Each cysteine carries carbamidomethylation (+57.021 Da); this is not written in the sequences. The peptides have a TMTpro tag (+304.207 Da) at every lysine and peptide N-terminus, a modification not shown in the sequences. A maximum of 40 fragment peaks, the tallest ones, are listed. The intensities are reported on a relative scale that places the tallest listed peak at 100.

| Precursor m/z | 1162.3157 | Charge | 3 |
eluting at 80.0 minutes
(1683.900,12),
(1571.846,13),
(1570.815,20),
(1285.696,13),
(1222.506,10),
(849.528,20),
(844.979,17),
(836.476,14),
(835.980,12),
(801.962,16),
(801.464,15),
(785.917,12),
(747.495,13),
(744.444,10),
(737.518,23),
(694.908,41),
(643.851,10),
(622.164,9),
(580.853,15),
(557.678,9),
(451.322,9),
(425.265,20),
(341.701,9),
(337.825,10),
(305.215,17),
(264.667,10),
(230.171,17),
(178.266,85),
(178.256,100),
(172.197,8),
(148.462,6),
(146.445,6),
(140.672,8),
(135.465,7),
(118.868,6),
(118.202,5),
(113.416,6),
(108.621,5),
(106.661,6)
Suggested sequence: KYPYVEVNSILGIDSAYDQNRK (very high)
Mass error: +2.0 ppm
Backbone bonds with an ion: 11 of 21
Protein: UDP-glucose:glycoprotein glucosyltransferase 1 (Uggt1, Q6P5E4)
Protein positions: 596-617
Order not shown by the fragments: Y2-Y4, V5-E6, G12-D14, S15-D18, Q19-R21
Fragment matches: 305.215 (whole tag), 425.265 (y4++), 451.322 (y1), 580.853 (b4++), 694.908 (b6++), 737.518 (b1), 744.444 (b7++), 785.917 (y11++), 801.464 (b8++), 801.962 (b8++ iso1), 835.980 (b9-H2O++), 836.476 (b9-H2O++ iso1), 844.979 (b9++), 849.528 (y4), 1285.696 (y8), 1570.815 (y11), 1683.900 (y12)

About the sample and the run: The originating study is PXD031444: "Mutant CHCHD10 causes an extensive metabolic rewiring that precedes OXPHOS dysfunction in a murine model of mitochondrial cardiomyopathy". Organism of origin: Mus musculus. Recorded for this sample: material: heart. Digestion protease: trypsin. Which instrument and fragmentation? Orbitrap Fusion Lumos and HCD.